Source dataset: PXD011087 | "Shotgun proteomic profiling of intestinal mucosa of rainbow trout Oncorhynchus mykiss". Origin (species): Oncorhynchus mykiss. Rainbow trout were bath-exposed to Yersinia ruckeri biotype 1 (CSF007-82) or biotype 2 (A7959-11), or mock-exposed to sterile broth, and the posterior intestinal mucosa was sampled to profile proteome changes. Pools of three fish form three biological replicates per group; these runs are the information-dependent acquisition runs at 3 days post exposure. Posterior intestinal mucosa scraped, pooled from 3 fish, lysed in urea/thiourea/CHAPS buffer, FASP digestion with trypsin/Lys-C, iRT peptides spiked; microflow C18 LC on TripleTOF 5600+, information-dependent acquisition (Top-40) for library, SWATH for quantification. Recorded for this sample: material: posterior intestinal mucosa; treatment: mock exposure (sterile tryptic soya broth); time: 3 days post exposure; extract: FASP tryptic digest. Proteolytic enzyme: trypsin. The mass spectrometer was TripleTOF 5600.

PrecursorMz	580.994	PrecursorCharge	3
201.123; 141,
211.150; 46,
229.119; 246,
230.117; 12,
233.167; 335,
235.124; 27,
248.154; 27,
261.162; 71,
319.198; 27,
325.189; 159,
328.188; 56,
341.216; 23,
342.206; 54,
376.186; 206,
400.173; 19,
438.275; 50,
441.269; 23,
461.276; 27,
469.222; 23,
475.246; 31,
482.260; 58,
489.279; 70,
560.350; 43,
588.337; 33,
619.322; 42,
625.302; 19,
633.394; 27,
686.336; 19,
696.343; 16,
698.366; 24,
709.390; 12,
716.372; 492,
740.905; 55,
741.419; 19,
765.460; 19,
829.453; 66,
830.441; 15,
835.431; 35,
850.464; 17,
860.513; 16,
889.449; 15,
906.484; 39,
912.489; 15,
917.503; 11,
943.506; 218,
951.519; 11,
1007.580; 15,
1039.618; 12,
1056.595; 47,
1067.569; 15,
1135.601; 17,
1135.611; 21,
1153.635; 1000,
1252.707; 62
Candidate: FLDLVPLNLPHYATK, 99%
PTMs: none
Elemental formula: C84H129N19O21
Share of listed intensity explained: 84%
Bonds covered: 11 of 14
Observed mass: 1739.960 Da
Assigned peaks:
* 201.123 = LD-CO internal
* 229.119 = LD internal
* 233.167 = a2+
* 261.162 = b2+
* 319.198 = y3+
* 325.189 = PLN internal
* 328.188 = DLV internal
* 341.216 = LNL internal
* 376.186 = b3+
* 441.269 = LDLV internal
* 461.276 = a4+
* 469.222 = PHYA internal
* 482.260 = y4+
* 489.279 = b4+
* 588.337 = b5+
* 619.322 = y5+
* 698.366 = y6-H2O+
* 716.372 = y6+
* 740.905 = y13++
* 829.453 = y7+
* 943.506 = y8+
* 1007.580 = b9-H2O+
* 1056.595 = y9+
* 1135.611 = y10-H2O+
* 1153.635 = y10+
* 1252.707 = y11+